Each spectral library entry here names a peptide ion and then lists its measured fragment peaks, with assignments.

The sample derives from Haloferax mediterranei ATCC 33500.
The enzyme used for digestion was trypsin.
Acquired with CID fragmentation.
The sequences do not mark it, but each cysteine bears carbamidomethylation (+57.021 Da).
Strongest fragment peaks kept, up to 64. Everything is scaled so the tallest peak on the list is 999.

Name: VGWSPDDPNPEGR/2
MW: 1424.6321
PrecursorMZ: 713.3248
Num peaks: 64
72.081 96 imm. V
105.065 88
112.046 114
130.066 118
145.058 141
157.099 171 b2
159.092 999 imm. W
167.078 112
170.057 108
172.113 114
187.088 159
210.020 124
216.144 114
232.136 154 y2
244.111 231
274.114 286
275.124 135
297.161 100
303.140 69
313.148 144
328.111 115
331.141 184 int(GWS)
343.177 207 b3
344.172 105
375.161 132
401.172 67
402.208 170
412.190 180 b4-H2O
415.144 93 int(SPDD)
417.147 94
420.214 143
429.069 76
430.207 589 b4
450.185 118
458.230 184 y4
460.222 88
487.241 96
494.738 71
498.729 234 y9²⁺
542.242 157 y10²⁺
542.748 211 y10²⁺ iso1
590.238 140
603.757 103
612.837 122
618.265 72
635.270 186 y11²⁺
635.775 223 y11²⁺ iso1
658.549 170
669.330 462 y6
670.705 104
687.593 67
693.893 109
704.264 101
704.319 159 prec-H2O²⁺
757.300 114 b7
784.366 73 y7
785.355 102
788.945 119
802.341 87
899.387 108 y8
996.436 699 y9
1083.473 322 y10
1084.454 106
1328.540 73
Confidence: near certain

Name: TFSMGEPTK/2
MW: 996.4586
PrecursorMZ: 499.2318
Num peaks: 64
84.082 46 imm. K-NH3
102.056 63 imm. E
120.079 159 imm. F
129.103 220 y1-H2O
136.076 110
147.112 132 y1
157.096 106
159.091 56
190.508 109
201.123 173
203.103 48
211.007 45
221.128 999 a2
226.951 164
227.099 45
229.115 147 y4-NH3²⁺
234.012 45
235.105 64
248.161 52 y2
249.124 387 b2
284.122 71 int(GEP)
284.686 82
289.159 46
294.070 44
308.160 71 a3
308.537 49
329.136 63
333.108 88
336.154 107 b3
340.149 52
345.214 335 y3
346.211 163
348.190 49
350.890 96
357.651 62
389.208 50
409.218 66
426.529 70
440.803 89
449.169 102
455.682 94
461.205 46
463.764 66
467.153 47
467.195 45 b4
469.703 79
477.228 56
477.705 71
481.209 91
482.241 62
485.279 71
489.746 94
490.224 193 prec-H2O²⁺
490.255 117
503.287 62
504.229 47
525.478 97
531.279 117 y5
662.319 104 y6
749.351 597 y7
749.552 47
795.372 71
824.220 70
835.810 47
Confidence: very likely

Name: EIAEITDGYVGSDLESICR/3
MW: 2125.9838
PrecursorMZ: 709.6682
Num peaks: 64
70.028 143
72.080 999 imm. V
73.082 219 imm. V iso1
86.096 412 imm. L/I
132.082 129
136.075 825 imm. Y
201.085 205 int(AE)
201.122 154 int(SI)
211.146 189
215.137 499 a2
225.121 124 b2-H2O
235.116 139
242.076 145
243.129 368 b2
245.175 120
246.185 139
251.101 153
261.082 127
300.102 113
314.166 133 b3
325.227 160
335.146 143 y2
341.186 118
389.202 192 y6²⁺
415.212 160
443.212 180 b4
455.326 303
468.225 135
476.214 114
509.729 274 y9-H2O²⁺
522.245 131
530.244 259
535.264 523 y4
538.236 126
546.765 201
557.310 179
559.768 123
563.774 130
574.047 166
575.242 130
608.815 120
633.929 119
643.827 279
644.278 138
647.282 124 y5-NH3
657.340 122 b6
664.306 580 y5
665.724 123
667.420 179
688.243 178
691.608 180
700.358 150
700.820 131
797.662 124
829.389 313 b8
829.938 137
891.503 121
945.462 141
962.431 275 y8-NH3
980.450 124
992.452 378 b9
1036.469 581 y9
1259.568 170
1350.584 146 b13
Confidence: near certain